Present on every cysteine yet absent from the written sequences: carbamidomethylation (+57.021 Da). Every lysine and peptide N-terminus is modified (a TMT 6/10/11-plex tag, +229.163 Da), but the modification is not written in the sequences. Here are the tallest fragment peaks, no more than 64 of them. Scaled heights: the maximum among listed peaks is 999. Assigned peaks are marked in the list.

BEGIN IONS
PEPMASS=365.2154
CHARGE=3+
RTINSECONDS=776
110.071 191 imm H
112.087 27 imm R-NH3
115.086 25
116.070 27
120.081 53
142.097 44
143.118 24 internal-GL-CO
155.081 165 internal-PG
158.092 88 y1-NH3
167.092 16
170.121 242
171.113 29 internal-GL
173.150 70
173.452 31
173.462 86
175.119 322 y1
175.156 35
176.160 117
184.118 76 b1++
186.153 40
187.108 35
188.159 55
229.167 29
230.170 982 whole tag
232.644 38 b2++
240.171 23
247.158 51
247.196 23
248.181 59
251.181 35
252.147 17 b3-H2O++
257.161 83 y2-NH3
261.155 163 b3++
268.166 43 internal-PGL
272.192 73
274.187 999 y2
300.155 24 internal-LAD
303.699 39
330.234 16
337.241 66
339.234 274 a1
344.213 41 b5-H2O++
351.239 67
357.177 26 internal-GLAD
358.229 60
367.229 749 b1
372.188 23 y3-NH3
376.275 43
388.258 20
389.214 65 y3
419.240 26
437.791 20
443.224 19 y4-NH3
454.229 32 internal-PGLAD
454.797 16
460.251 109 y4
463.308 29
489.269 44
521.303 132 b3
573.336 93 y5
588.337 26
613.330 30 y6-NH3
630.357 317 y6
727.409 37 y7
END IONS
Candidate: HPGLADVR [0.99]
Modified residues: only the fixed ones
Chemical formula: C45[13C]4H81N14[15N]O13
Bonds covered: 7 of 7
From protein: Molybdopterin synthase sulfur carrier subunit (MOCS2, O96033)
Location: 45-52
Observed mass: 1092.624 Da
Stretches of unproven order: none

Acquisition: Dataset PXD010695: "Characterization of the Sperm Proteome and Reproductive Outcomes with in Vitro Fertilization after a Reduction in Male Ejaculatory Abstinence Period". Taxonomy: Homo sapiens. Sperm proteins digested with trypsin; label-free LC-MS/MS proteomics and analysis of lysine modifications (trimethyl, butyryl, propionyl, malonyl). Sample details: material: sperm from semen; clinical group: normal. Digestion was done with trypsin. Instrument = Orbitrap Fusion; fragmentation = HCD.